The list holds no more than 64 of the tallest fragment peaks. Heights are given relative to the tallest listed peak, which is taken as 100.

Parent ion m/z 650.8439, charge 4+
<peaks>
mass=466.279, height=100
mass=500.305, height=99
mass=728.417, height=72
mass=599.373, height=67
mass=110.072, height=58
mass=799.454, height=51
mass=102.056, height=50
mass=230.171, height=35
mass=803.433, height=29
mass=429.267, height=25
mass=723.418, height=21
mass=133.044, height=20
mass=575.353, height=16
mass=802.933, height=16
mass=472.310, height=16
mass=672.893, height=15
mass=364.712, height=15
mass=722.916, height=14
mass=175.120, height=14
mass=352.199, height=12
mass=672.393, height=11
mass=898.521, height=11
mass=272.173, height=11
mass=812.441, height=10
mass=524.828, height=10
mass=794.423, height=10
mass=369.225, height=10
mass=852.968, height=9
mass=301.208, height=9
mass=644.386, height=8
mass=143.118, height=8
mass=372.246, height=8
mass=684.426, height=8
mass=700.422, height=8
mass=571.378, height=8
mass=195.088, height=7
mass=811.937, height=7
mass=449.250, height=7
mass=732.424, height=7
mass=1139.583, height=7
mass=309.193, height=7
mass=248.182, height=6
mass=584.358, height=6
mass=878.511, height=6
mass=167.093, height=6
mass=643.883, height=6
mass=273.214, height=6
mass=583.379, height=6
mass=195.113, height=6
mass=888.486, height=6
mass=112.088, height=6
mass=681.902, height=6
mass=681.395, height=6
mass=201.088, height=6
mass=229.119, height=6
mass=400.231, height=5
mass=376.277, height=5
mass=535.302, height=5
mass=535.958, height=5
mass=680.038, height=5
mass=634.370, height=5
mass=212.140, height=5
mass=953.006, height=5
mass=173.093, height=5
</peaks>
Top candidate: (+229.16)-AAGAVEAVC(+57.02)TGHTGK(+229.16)VS(+79.97)PPPR (confidence 0.99)
Chemical formula: C103[13C]8H185N30[15N]2O35PS; Theoretical neutral mass: 2599.3348 Da; Mass error: +4.5 ppm; Source protein: Serine/threonine-protein phosphatase 6 regulatory subunit 2 (Ppp6r2, Q8R3Q2); Location: 804-824; Species: Mus musculus; Neutral mass: 2599.346 Da; Residues whose order the peaks leave open: C9-S17
Matched peaks: 466.279 (y4); 500.305 (b4); 728.417 (b6); 599.373 (b5); 110.072 (immonium H); 799.454 (b7); 102.056 (immonium E); 230.171 (tag ion); 803.433 (y13-H3PO4^2+ M+1); 429.267 (b3); 723.418 (y12-H3PO4^2+ M+1); 133.044 (immonium C(cam)); 575.353 (y9-H3PO4^2+); 802.933 (y13-H3PO4^2+); 472.310 (a4); 672.893 (y11-H3PO4^2+ M+1); 722.916 (y12-H3PO4^2+); 175.120 (y1); 352.199 (y3-NH3); 672.393 (y11-H3PO4^2+); 898.521 (b8); 272.173 (y2); 524.828 (y8-H3PO4^2+); 369.225 (y3); 301.208 (b1); 644.386 (y10-H3PO4^2+ M+1); 372.246 (b2); 700.422 (a6); 571.378 (a5); 195.088 (int(GH)); 449.250 (y4-NH3); 167.093 (int(GH-CO)); 643.883 (y10-H3PO4^2+); 273.214 (a1); 195.113 (int(PP)); 112.088 (immonium R-NH3); 201.088 (int(EA)); 229.119 (int(VE)); 535.302 (y5-H3PO4); 634.370 (y6-H3PO4); 173.093 (int(EA-CO))

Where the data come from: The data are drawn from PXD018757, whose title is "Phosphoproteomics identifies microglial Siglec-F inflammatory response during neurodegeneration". The sample comes from Mus musculus. Sample conditions: method: TMT labelled, phosphopeptide enrichment, LC-MS/MS. The digest was prepared with trypsin. Dissociation method: HCD.